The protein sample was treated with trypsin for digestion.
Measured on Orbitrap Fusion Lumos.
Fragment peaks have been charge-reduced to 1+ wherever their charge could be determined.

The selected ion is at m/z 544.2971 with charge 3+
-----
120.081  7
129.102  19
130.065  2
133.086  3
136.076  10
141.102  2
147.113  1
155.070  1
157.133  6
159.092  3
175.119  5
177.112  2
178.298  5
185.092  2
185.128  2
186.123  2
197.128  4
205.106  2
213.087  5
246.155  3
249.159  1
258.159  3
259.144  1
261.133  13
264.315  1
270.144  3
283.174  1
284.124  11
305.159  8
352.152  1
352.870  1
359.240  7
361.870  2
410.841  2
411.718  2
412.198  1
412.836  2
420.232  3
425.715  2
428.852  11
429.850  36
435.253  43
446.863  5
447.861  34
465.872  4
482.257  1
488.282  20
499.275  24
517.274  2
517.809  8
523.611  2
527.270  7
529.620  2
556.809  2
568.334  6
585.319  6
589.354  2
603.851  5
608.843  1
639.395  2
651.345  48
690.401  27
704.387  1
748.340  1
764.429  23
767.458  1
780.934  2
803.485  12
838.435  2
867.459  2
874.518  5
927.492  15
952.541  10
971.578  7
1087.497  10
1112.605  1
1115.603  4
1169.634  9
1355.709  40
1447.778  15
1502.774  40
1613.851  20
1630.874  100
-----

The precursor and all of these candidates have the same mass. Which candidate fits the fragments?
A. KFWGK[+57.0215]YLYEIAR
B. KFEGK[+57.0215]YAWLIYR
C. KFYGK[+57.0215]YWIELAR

Answer: A, KFWGK[+57.0215]YLYEIAR. Compare the matched b and y ions: 14 for A, 5 for B and 6 for C.

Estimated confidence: 90%
Fragment matches: 120.081 = imm F, 136.076 = imm Y, 159.092 = imm W, 175.119 = y1, 246.155 = y2, 258.159 = b2-H2O, 259.144 = b2-NH3, 359.240 = y3, 425.715 = b6-NH3++, 482.257 = b7-NH3++, 488.282 = y4, 556.809 = y8++, 585.319 = y9++, 651.345 = y5, 704.387 = b5, 764.429 = y6, 927.492 = y7, 1112.605 = y8, 1169.634 = y9, 1355.709 = y10, 1502.774 = y11, 1630.874 = p